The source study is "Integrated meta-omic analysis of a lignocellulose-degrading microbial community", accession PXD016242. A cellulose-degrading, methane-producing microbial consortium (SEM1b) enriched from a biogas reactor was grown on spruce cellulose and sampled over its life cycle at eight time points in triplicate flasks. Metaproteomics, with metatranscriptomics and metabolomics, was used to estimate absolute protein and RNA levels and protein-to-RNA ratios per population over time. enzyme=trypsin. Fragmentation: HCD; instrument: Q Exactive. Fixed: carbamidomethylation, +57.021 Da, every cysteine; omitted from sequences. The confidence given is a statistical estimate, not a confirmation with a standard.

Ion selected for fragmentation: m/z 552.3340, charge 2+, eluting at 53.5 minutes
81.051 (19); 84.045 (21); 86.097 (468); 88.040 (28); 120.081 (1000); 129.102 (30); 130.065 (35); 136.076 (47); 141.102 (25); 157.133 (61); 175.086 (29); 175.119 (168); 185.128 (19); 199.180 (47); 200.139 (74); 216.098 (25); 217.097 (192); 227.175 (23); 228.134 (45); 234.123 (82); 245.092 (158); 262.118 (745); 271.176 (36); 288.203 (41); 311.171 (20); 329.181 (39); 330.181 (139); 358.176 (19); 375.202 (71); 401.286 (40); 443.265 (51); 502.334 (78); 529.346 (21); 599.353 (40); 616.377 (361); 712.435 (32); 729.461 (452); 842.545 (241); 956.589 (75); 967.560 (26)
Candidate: FNILNTILR
Est. probability: 99%
Not ruled out: -
Monoisotopic mass: 1102.6499 Da; Mass error: +3.2 ppm; Share of listed intensity explained: 86%; Cleavages seen: 8 of 8; Protein: Chlor_Arch_YYY domain-containing protein (Cthe_1431, A3DFD3); Location: 585-593; Protein's organism: Acetivibrio thermocellus; Measured neutral mass: 1102.653 Da; Order not fixed by the main ion series: none
Peak identities:
81.051 (19) ?; 84.045 (21) ?; 86.097 (468) imm. L/I; 88.040 (28) ?; 120.081 (1000) imm. F; 129.102 (30) ?; 130.065 (35) ?; 136.076 (47) ?; 141.102 (25) ?; 157.133 (61) ?; 175.086 (29) ?; 175.119 (168) y1; 185.128 (19) ?; 199.180 (47) IL-CO internal; 200.139 (74) NI-CO internal; 216.098 (25) NT internal; 217.097 (192) ?; 227.175 (23) IL internal; 228.134 (45) NI internal; 234.123 (82) a2; 245.092 (158) b2-NH3; 262.118 (745) b2; 271.176 (36) y2-NH3; 288.203 (41) y2; 311.171 (20) LNT-H2O internal; 329.181 (39) LNT internal; 330.181 (139) ?; 358.176 (19) b3-NH3; 375.202 (71) b3; 401.286 (40) y3; 443.265 (51) ?; 502.334 (78) y4; 529.346 (21) ?; 599.353 (40) y5-NH3; 616.377 (361) y5; 712.435 (32) y6-NH3; 729.461 (452) y6; 842.545 (241) y7; 956.589 (75) y8; 967.560 (26) ?